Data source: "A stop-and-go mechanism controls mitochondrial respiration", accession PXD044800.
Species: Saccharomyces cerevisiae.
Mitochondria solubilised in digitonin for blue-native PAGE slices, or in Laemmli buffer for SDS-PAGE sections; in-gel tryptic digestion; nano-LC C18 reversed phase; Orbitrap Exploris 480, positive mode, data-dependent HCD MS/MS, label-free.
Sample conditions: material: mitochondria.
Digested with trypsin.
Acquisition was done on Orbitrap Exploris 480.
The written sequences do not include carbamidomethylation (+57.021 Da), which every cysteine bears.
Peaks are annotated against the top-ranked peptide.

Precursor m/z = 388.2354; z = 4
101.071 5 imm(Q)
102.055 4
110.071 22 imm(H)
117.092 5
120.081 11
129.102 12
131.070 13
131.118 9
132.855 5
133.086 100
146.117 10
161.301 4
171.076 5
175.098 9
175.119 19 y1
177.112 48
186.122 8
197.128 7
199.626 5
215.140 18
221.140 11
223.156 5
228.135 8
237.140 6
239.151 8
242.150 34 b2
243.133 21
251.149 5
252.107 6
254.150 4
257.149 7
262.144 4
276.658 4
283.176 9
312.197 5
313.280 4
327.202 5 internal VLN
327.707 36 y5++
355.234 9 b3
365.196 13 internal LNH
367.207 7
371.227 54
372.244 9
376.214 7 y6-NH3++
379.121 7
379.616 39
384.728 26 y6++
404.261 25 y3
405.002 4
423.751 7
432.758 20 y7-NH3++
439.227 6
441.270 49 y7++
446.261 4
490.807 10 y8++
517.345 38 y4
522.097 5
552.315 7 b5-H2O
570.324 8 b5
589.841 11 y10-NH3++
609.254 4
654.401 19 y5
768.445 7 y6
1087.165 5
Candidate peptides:
* LQLNTVLNHITKR [99%]
Modifications: none
Elemental formula: C68H120N22O19
Theoretical neutral mass: 1548.9100 Da
Precursor error: +1.6 ppm
Bond coverage: 9 of 12
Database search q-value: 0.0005
Source protein: Mitochondrial import inner membrane translocase subunit TIM23 (TIM23, P32897)
Protein's organism: Saccharomyces cerevisiae
Residues the ladder does not order: L1-Q2, N4-T5, T11-K12